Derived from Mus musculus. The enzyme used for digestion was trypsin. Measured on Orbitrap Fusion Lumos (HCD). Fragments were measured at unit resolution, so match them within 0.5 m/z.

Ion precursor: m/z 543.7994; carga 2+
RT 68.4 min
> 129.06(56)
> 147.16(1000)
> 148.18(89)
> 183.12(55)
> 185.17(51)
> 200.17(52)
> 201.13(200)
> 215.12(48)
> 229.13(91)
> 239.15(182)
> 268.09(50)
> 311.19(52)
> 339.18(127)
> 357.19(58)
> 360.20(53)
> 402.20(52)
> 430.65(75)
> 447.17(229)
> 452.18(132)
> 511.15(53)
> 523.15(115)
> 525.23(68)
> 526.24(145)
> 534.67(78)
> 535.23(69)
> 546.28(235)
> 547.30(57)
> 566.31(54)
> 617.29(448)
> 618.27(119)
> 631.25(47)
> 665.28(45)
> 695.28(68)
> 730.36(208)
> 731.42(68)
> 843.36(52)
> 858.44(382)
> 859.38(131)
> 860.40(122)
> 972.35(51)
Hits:
1. EVGALAVSGQR - 99%
Elemental formula: C45H79N15O16; Monoisotopic mass: 1085.5829 Da; Explained intensity: 53%; Bond coverage: 6 of 10; Protein: ATP-dependent RNA helicase TDRD9 (Tdrd9, Q14BI7); Taxon: Mus musculus; Order not shown by the fragments: E1-V2, G3-A4, G9-R11
Fragment annotation: 360.20 -> y3; 447.17 -> y4; 546.28 -> y5; 617.29 -> y6; 730.36 -> y7; 858.44 -> y9; 229.13 -> b2; 357.19 -> b4; 268.09 -> b3-18; 339.18 -> b4-18; 452.18 -> b5-18; 523.15 -> b6-18; 201.13 -> a2; 534.67 -> precursor-18^2; 547.30 -> y5 M+1; 618.27 -> y6 M+1; 731.42 -> y7 M+1; 859.38 -> y9 M+1